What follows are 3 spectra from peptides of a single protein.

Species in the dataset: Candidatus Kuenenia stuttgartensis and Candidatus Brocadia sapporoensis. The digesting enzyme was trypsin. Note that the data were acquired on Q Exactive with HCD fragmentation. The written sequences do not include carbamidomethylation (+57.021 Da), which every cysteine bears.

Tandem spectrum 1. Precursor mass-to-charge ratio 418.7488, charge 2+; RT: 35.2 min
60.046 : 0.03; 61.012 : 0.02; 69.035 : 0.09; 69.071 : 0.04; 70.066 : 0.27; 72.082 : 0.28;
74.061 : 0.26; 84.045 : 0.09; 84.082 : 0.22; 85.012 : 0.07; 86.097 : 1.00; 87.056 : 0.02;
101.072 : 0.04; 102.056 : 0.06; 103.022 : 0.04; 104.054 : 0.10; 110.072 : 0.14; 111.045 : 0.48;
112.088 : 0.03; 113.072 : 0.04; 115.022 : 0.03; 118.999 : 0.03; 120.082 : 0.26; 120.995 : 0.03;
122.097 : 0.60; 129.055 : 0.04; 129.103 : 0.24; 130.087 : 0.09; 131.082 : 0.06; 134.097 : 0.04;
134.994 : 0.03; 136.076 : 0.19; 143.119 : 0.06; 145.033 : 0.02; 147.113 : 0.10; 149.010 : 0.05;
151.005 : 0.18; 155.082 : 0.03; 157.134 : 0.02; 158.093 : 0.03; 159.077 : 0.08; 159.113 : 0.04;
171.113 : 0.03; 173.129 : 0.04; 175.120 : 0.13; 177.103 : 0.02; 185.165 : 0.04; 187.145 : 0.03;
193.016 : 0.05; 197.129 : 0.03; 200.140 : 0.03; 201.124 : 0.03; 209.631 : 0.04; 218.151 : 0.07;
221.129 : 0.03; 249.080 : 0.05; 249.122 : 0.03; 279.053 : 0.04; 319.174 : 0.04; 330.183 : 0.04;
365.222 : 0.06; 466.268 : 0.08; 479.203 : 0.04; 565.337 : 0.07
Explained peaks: 147.113: y1+ +K | 218.151: y2+ +A | 365.222: y3+ +F | 466.268: y4+ +T | 565.337: y5+ +V | 159.077: b2+ +TG | 129.103: y1-H2O+ | 130.087: y1-NH3+ | 200.140: y2-H2O+ | 201.124: y2-NH3+ | 74.061: a1+ | 131.082: a2+ | 72.082: imm. V | 84.082: imm. K-NH3 | 86.097: imm. L/I | 120.082: imm. F
Candidates:
1) TGIVTFAK - firm

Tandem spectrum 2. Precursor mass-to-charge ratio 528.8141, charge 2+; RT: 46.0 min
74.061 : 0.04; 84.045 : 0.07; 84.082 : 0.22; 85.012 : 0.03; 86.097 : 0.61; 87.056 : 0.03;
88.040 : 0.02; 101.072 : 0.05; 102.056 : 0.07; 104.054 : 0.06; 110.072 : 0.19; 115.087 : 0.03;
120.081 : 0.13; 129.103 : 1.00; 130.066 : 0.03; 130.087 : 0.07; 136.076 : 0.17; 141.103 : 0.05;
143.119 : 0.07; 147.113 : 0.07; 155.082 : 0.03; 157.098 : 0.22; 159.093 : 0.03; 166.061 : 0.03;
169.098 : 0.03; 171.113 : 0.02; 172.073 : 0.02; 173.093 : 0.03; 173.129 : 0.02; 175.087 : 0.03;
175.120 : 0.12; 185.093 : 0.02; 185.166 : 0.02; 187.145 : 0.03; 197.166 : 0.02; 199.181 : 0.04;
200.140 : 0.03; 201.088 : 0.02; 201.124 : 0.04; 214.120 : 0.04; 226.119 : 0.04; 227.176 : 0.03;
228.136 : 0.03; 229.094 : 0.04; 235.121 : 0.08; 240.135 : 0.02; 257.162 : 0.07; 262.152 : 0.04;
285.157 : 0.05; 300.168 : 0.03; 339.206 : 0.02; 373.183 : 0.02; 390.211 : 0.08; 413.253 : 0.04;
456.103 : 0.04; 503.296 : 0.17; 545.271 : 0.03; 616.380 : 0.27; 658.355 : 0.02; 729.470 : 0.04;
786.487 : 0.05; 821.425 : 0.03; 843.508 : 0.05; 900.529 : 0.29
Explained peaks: 175.120: y1+ +R | 262.152: y2+ +S | 390.211: y3+ +Q | 503.296: y4+ +L | 616.380: y5+ +L | 729.470: y6+ +I | 786.487: y7+ +G | 843.508: y8+ +G | 900.529: y9+ +G | 157.098: b2+ +GV | 214.120: b3+ +G | 373.183: y3-NH3+ | 413.253: y8-H2O++ | 129.103: a2+ | 143.119: internal-GI-CO | 171.113: internal-GI | 172.073: internal-GGG | 199.181: internal-IL-CO | 227.176: internal-IL | 228.136: internal-GGI | 285.157: internal-GGGI | 84.045: imm. Q-NH3 | 86.097: imm. L/I | 101.072: imm. Q
Candidates:
1) GVGGGILLQSR - firm

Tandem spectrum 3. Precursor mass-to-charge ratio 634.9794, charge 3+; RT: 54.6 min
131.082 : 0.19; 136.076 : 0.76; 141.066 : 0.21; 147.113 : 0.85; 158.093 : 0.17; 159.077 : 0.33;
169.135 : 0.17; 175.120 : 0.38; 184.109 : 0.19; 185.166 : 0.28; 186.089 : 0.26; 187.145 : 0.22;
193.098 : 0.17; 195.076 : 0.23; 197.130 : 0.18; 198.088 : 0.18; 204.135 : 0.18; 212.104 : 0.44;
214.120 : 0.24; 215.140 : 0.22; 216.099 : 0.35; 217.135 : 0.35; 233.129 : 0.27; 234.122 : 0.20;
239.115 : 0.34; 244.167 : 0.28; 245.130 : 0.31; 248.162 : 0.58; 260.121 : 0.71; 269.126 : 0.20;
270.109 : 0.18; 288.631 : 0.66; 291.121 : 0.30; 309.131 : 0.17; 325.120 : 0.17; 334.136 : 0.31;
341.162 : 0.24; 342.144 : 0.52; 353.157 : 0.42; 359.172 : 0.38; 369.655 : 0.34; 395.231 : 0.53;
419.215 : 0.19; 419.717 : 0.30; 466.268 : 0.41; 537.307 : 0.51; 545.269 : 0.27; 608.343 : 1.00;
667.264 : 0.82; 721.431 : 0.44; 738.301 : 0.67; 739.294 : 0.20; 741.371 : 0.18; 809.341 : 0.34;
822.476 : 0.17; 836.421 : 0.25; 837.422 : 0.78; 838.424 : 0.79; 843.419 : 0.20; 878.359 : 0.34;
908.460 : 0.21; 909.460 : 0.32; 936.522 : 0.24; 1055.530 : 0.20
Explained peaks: 147.113: y1+ +K | 248.162: y2+ +T | 395.231: y3+ +F | 466.268: y4+ +A | 537.307: y5+ +A | 608.343: y6+ +A | 721.431: y7+ +L | 822.476: y8+ +T | 936.522: y9+ +N | 239.115: b2+ +HT | 353.157: b3+ +N | 667.264: b6+ +PCG | 334.136: b6++ | 738.301: b7+ +A | 369.655: b7++ | 809.341: b8+ +A | 878.359: b9-H2O+ | 214.120: internal-AAA
Candidates:
1) HTNPCGAASANTLAAAFTK - firm

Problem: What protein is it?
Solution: Bifunctional purine biosynthesis protein PurH (purH, Q1Q2A3, Kuenenia stuttgartiensis).

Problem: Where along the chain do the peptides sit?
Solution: TGIVTFAK (15-22), HTNPCGAASANTLAAAFTK (279-297), GVGGGILLQSR (380-390).

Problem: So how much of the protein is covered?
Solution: Coverage: 38 of 525 residues, 7%.